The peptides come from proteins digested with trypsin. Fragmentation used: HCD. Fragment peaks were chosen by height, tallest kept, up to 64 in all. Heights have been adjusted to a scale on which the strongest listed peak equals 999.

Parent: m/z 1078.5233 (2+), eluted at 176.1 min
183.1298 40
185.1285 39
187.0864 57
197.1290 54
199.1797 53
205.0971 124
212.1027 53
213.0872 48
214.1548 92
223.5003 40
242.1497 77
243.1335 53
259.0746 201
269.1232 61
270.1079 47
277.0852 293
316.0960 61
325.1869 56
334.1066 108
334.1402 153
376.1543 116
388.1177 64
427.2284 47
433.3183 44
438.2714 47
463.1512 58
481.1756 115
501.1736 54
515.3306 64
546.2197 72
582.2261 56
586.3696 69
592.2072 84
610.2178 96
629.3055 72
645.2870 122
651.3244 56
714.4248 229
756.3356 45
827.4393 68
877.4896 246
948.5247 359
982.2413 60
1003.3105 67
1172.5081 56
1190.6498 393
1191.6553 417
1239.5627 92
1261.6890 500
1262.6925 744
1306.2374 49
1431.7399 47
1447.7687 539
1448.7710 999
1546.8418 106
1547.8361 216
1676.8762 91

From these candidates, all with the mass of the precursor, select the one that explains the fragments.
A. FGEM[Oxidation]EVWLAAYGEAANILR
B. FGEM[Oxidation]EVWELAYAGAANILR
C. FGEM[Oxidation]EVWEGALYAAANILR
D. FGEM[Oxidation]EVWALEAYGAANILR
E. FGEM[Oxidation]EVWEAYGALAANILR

D, namely FGEM[Oxidation]EVWALEAYGAANILR. Per candidate, the matched b and y ions number 9 for A, 11 for B, 9 for C, 13 for D and 9 for E.

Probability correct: 99%
Identified fragments: 1262.69 [y12+ isotope], 1447.77 [y13+], 1261.69 [y12+], 1191.66 [y11+ isotope], 1190.65 [y11+], 948.52 [y9+], 877.49 [y8+], 714.42 [y7+], 334.14 [b3+], 205.10 [b2+], 645.29 [b6-CH4SO+], 376.15 [internal M[Oxidation]EV], 481.18 [b4+], 334.11 [internal GEM[Oxidation]], 1546.84 [y14+], 610.22 [b5+], 592.21 [b5-H2O+], 546.22 [b5-CH4SO+], 586.37 [y5+], 515.33 [y4+], 316.10 [internal GEM[Oxidation]-H2O], 463.15 [internal GEM[Oxidation]E], 187.09 [b2-H2O+], 582.23 [a5+]